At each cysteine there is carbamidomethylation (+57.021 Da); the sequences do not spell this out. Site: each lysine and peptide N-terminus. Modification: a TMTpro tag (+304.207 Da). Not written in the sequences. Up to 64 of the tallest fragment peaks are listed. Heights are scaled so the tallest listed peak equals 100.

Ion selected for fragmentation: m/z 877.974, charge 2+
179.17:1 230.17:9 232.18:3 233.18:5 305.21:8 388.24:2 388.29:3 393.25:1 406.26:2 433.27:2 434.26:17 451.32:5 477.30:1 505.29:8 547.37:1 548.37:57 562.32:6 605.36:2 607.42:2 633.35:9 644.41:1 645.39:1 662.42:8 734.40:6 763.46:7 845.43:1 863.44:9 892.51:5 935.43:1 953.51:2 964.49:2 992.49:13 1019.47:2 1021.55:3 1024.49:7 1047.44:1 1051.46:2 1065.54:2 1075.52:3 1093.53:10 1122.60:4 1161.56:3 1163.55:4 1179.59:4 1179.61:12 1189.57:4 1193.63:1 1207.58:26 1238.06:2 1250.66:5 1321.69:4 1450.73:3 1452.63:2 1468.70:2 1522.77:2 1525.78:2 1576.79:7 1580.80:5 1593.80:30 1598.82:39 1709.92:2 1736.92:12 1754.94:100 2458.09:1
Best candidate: EAGATEETNPK, very strong, 99%
Matched intensity: 65%; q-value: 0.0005; Stretches of unproven order: none
Ion assignments:
y(1): 451.32
y(2): 548.37
y(3): 662.42
y(4): 763.46
y(5): 892.51
y(6): 1021.55
y(7): 1122.60
y(8): 1193.63
y(9): 1250.66
y(10): 1321.69
b(1): 434.26
b(2): 505.29
b(3): 562.32
b(4): 633.35
b(5): 734.40
b(6): 863.44
b(7): 992.49
b(8): 1093.53
b(9): 1207.58
y(3)-H2O: 644.41
y(3)-NH3: 645.39
b(6)-H2O: 845.43
b(8)-H2O: 1075.52
b(9)-H2O: 1189.57
a(1): 406.26
a(2): 477.30
a(4): 605.36
a(7): 964.49
a(8): 1065.54
p: 1754.94
whole tag: 305.21

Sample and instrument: The sample was obtained from Python bivittatus. Recorded for this sample: material: heart ventricle tissue; mixed: pooled feeding timepoints (TMT multiplex). Enzyme used for proteolysis: trypsin. The instrument used was Q Exactive HF-X. The software merged each recognised isotope cluster into one peak at charge 1.